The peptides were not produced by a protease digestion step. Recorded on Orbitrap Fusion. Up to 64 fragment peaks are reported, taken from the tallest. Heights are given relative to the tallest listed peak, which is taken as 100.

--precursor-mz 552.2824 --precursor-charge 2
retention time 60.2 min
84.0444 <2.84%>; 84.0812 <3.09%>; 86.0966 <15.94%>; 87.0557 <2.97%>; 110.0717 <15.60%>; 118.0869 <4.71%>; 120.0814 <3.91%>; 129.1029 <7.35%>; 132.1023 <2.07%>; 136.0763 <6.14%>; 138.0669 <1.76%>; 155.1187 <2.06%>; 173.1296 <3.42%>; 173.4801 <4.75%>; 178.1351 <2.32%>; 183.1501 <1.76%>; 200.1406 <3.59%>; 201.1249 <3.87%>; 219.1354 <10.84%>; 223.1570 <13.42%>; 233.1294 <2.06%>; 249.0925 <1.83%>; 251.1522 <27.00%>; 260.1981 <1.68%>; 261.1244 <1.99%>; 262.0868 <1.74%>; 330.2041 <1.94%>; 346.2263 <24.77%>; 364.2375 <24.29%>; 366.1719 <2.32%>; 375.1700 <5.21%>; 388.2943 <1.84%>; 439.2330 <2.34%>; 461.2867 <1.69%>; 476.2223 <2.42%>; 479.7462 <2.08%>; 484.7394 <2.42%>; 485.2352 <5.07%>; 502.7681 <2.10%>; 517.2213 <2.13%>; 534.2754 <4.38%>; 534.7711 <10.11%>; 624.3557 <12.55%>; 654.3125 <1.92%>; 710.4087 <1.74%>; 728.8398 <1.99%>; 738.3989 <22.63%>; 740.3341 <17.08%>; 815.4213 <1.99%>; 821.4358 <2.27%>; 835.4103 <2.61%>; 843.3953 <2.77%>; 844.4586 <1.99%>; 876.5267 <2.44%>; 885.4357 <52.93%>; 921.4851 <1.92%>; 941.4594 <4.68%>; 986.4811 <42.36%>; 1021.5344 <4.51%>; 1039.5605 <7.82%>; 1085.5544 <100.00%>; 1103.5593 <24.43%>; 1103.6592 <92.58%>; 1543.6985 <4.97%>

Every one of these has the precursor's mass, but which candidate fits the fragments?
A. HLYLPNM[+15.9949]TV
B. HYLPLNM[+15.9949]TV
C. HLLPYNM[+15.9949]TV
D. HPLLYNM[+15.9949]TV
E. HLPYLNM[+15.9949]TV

Candidate C.

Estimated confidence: 0.99
Interpreted peaks: 118.0869 = y1 +V; 219.1354 = y2 +T; 366.1719 = y3 +M[+15.9949]; 740.3341 = y6 +PYN; 251.1522 = b2 +HL; 364.2375 = b3 +L; 461.2867 = b4 +P; 624.3557 = b5 +Y; 738.3989 = b6 +N; 885.4357 = b7 +M[+15.9949]; 986.4811 = b8 +T; 201.1249 = y2-18; 835.4103 = y7-18; 346.2263 = b3-18; 821.4358 = b7-64; 484.7394 = b8-18(2+); 485.2352 = b8-17(2+); 223.1570 = a2; 710.4087 = a6; 1103.5593 = precursor; 233.1294 = PY-28 internal; 249.0925 = M[+15.9949]T internal; 261.1244 = PY internal; 262.0868 = NM[+15.9949] internal; 375.1700 = PYN internal; 86.0966 = imm. L/I; 87.0557 = imm. N; 110.0717 = imm. H; 136.0763 = imm. Y